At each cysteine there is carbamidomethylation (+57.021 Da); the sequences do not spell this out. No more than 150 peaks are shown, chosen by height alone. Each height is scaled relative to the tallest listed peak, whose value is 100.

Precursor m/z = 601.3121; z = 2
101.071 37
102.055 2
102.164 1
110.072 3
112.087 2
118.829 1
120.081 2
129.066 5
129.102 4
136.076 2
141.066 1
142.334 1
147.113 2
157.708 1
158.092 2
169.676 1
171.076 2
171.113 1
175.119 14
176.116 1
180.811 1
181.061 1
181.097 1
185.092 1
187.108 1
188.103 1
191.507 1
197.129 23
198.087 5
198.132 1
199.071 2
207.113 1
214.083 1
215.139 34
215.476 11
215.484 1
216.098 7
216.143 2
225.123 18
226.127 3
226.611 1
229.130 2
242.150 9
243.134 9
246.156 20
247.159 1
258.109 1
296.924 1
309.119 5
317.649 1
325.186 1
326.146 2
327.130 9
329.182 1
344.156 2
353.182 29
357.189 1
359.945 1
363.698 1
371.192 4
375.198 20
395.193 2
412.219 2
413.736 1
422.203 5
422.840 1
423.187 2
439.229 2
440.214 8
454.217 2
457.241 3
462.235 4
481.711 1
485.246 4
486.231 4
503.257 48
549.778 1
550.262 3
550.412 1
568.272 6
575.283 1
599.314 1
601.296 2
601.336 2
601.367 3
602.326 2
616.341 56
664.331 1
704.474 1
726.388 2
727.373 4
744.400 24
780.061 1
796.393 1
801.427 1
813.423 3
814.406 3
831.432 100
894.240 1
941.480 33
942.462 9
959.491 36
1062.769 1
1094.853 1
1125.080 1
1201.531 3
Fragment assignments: y1 at 175.119, y2 at 246.156, y3 at 375.198, y4 at 503.257, y5 at 616.341, y6 at 744.400, y7 at 831.432, y8 at 959.491, b2 at 243.134, b3 at 371.192, y1-NH3 at 158.092, y2-NH3 at 229.130, y3-H2O at 357.189, y4-H2O at 485.246, y4-NH3 at 486.231, y5-NH3 at 599.314, y6-H2O at 726.388, y6-NH3 at 727.373, y6-H2O 2+ at 363.698, y7-H2O at 813.423, y7-NH3 at 814.406, y8-H2O at 941.480, y8-NH3 at 942.462, b2-H2O at 225.123, b3-H2O at 353.182, b4-H2O at 440.214, b5-H2O at 568.272, a1 at 102.055, a2 at 215.139, QS-CO internal at 188.103, QS-H2O internal at 198.087, QS internal at 216.098, LQ internal at 242.150, QE internal at 258.109, QSQ-H2O internal at 326.146, LQS internal at 329.182, QSQ internal at 344.156, LQSQ internal at 457.241, imm. Q at 101.071, imm. R-NH3 at 112.087, b2-H2O iso1 at 226.127, y2 iso1 at 247.159
Putative peptide: ELQSQIQEAR (99%)
Modifications: none
Molecular formula: C49H84N16O19
Error: -0.2 ppm
Explained intensity: 81%
Cleavages seen: 8 of 9
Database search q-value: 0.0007
Protein match: Dolichol-phosphate mannosyltransferase subunit 3 (DPM3, Q9P2X0)
Residues: 73-82
Precursor neutral mass: 1200.610 Da
Order not fixed by the main ion series: E1-L2

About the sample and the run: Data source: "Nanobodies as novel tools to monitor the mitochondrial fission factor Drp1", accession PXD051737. Taxon: Homo sapiens. Digestion of the proteins employed trypsin. Instrument: Q Exactive HF. The software merged each recognised isotope cluster into one peak at charge 1.